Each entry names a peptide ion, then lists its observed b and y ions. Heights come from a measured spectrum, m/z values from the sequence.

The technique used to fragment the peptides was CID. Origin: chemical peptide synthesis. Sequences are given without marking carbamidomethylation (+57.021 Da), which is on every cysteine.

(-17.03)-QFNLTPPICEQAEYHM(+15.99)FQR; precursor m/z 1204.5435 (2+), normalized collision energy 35
peak_mz=373.151, y=40, id=b3
peak_mz=450.246, y=20, id=y3
peak_mz=486.235, y=30, id=b4
peak_mz=587.282, y=90, id=b5
peak_mz=597.281, y=50, id=y4
peak_mz=734.340, y=60, id=y5
peak_mz=757.811, y=10, id=y11^2+
peak_mz=862.880, y=30, id=y13^2+
peak_mz=897.404, y=90, id=y6
peak_mz=911.406, y=999, id=y14^2+
peak_mz=961.930, y=130, id=y15^2+
peak_mz=1018.472, y=20, id=y16^2+
peak_mz=1026.446, y=60, id=y7
peak_mz=1075.493, y=20, id=y17^2+
peak_mz=1097.483, y=50, id=y8
peak_mz=1149.028, y=20, id=y18^2+
peak_mz=1183.545, y=30, id=b10
peak_mz=1225.542, y=50, id=y9
peak_mz=1354.584, y=30, id=y10
peak_mz=1382.641, y=10, id=b12
peak_mz=1514.615, y=110, id=y11
peak_mz=1724.752, y=50, id=y13
peak_mz=1811.806, y=20, id=b15
peak_mz=1821.805, y=300, id=y14
peak_mz=1922.852, y=10, id=y15

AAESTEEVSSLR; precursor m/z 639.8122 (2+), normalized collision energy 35
peak_mz=272.124, y=140, id=b3
peak_mz=288.203, y=120, id=y2
peak_mz=345.693, y=10, id=y6^2+
peak_mz=359.156, y=80, id=b4
peak_mz=375.235, y=579, id=y3
peak_mz=410.214, y=20, id=y7^2+
peak_mz=460.204, y=110, id=b5
peak_mz=460.738, y=30, id=y8^2+
peak_mz=462.267, y=999, id=y4
peak_mz=504.254, y=30, id=y9^2+
peak_mz=561.336, y=410, id=y5
peak_mz=568.775, y=440, id=y10^2+
peak_mz=589.246, y=240, id=b6
peak_mz=604.294, y=120, id=y11^2+
peak_mz=690.378, y=500, id=y6
peak_mz=718.289, y=190, id=b7
peak_mz=817.357, y=470, id=b8
peak_mz=819.421, y=509, id=y7
peak_mz=904.389, y=360, id=b9
peak_mz=920.468, y=320, id=y8
peak_mz=991.421, y=40, id=b10
peak_mz=1007.500, y=480, id=y9
peak_mz=1104.505, y=50, id=b11
peak_mz=1136.543, y=70, id=y10

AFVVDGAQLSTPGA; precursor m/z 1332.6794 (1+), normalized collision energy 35
peak_mz=660.335, y=62, id=b7
peak_mz=673.352, y=62, id=y7
peak_mz=744.389, y=21, id=y8
peak_mz=788.394, y=146, id=b8
peak_mz=801.410, y=21, id=y9
peak_mz=901.478, y=791, id=b9
peak_mz=916.437, y=42, id=y10
peak_mz=988.510, y=229, id=b10
peak_mz=1015.505, y=21, id=y11
peak_mz=1089.557, y=999, id=b11
peak_mz=1243.632, y=125, id=b13
peak_mz=1261.642, y=21, id=y13

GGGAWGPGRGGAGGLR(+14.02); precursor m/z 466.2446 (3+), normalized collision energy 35
peak_mz=172.072, y=30, id=b3
peak_mz=243.109, y=100, id=b4
peak_mz=359.240, y=20, id=y3
peak_mz=398.696, y=40, id=b9^2+
peak_mz=407.736, y=20, id=y9^2+
peak_mz=416.262, y=40, id=y4
peak_mz=427.207, y=30, id=b10^2+
peak_mz=429.188, y=240, id=b5
peak_mz=455.718, y=10, id=b11^2+
peak_mz=456.262, y=400, id=y10^2+
peak_mz=484.773, y=999, id=y11^2+
peak_mz=486.210, y=80, id=b6
peak_mz=487.299, y=30, id=y5
peak_mz=491.236, y=60, id=b12^2+
peak_mz=519.747, y=30, id=b13^2+
peak_mz=544.320, y=20, id=y6
peak_mz=548.258, y=20, id=b14^2+
peak_mz=577.812, y=659, id=y12^2+
peak_mz=601.342, y=30, id=y7
peak_mz=613.331, y=20, id=y13^2+
peak_mz=641.842, y=30, id=y14^2+
peak_mz=670.353, y=10, id=y15^2+

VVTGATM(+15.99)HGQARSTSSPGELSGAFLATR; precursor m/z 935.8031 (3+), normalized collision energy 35
peak_mz=460.288, y=18, id=y4
peak_mz=607.356, y=36, id=y5
peak_mz=609.828, y=89, id=y12^2+
peak_mz=613.309, y=54, id=b12^2+
peak_mz=653.344, y=36, id=y13^2+
peak_mz=676.333, y=36, id=b7
peak_mz=678.393, y=36, id=y6
peak_mz=696.859, y=18, id=y14^2+
peak_mz=707.349, y=71, id=b14^2+
peak_mz=735.415, y=125, id=y7
peak_mz=747.383, y=18, id=y15^2+
peak_mz=750.865, y=54, id=b15^2+
peak_mz=794.381, y=89, id=b16^2+
peak_mz=813.392, y=107, id=b8
peak_mz=822.447, y=232, id=y8
peak_mz=842.907, y=54, id=b17^2+
peak_mz=868.950, y=71, id=y17^2+
peak_mz=870.414, y=375, id=b9
peak_mz=871.418, y=999, id=b18^2+
peak_mz=904.469, y=232, id=y18^2+
peak_mz=968.498, y=89, id=y19^2+
peak_mz=992.481, y=89, id=b20^2+
peak_mz=997.008, y=482, id=y20^2+
peak_mz=998.472, y=178, id=b10
peak_mz=1035.997, y=71, id=b21^2+
peak_mz=1064.573, y=54, id=y10
peak_mz=1065.538, y=410, id=y21^2+
peak_mz=1069.510, y=18, id=b11
peak_mz=1121.595, y=54, id=y11
peak_mz=1139.056, y=107, id=y22^2+
peak_mz=1173.561, y=36, id=b24^2+
peak_mz=1189.579, y=178, id=y23^2+
peak_mz=1218.648, y=285, id=y12
peak_mz=1225.098, y=143, id=y24^2+
peak_mz=1225.611, y=18, id=b12
peak_mz=1230.103, y=36, id=b25^2+
peak_mz=1253.609, y=161, id=y25^2+
peak_mz=1265.621, y=54, id=b26^2+
peak_mz=1304.133, y=321, id=y26^2+
peak_mz=1305.680, y=143, id=y13
peak_mz=1316.145, y=36, id=b27^2+
peak_mz=1353.667, y=18, id=y27^2+
peak_mz=1392.712, y=54, id=y14
peak_mz=1580.792, y=18, id=y16

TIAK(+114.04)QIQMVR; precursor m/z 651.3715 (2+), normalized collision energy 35
peak_mz=215.139, y=50, id=b2
peak_mz=274.187, y=110, id=y2
peak_mz=286.176, y=40, id=b3
peak_mz=405.228, y=340, id=y3
peak_mz=508.787, y=310, id=y7^2+
peak_mz=528.314, y=150, id=b4
peak_mz=533.286, y=420, id=y4
peak_mz=544.306, y=999, id=y8^2+
peak_mz=564.316, y=40, id=b9^2+
peak_mz=600.848, y=40, id=y9^2+
peak_mz=646.370, y=120, id=y5
peak_mz=769.457, y=210, id=b6
peak_mz=774.429, y=450, id=y6
peak_mz=897.515, y=150, id=b7
peak_mz=1016.567, y=110, id=y7
peak_mz=1028.556, y=90, id=b8
peak_mz=1087.604, y=240, id=y8
peak_mz=1127.624, y=260, id=b9